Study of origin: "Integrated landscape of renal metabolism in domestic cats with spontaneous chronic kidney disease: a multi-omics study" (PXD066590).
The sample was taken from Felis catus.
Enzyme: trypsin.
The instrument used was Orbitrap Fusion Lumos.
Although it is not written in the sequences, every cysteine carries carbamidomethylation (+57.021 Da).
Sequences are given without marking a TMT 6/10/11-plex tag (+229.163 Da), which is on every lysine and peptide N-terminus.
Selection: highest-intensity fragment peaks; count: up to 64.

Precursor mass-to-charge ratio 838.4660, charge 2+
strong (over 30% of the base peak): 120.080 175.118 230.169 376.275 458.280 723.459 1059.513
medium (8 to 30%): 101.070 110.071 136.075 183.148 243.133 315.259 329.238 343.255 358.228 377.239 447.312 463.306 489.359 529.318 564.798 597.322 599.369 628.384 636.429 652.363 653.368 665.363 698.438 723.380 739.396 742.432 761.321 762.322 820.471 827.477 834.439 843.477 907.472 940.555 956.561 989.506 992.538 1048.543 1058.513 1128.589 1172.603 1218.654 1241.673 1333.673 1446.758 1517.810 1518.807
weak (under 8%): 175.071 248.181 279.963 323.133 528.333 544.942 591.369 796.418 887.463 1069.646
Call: LDAVNTLLTMAER, probability 99%
Elemental formula: C69[13C]4H127N18[15N]O23S
Monoisotopic mass: 1674.9177 Da
Mass error: -0.2 ppm
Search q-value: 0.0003
Protein's organism: Felis catus
Order taken from the database: T9-E12
Peak annotations: 230.169 tag ion, 458.280 b2, 175.118 y1, 1218.654 y11, 1333.673 y12, 843.477 b6, 315.259 a1, 343.255 b1, 956.561 b7, 742.432 b5, 529.318 b3, 628.384 b4, 1048.543 y9, 1069.646 b8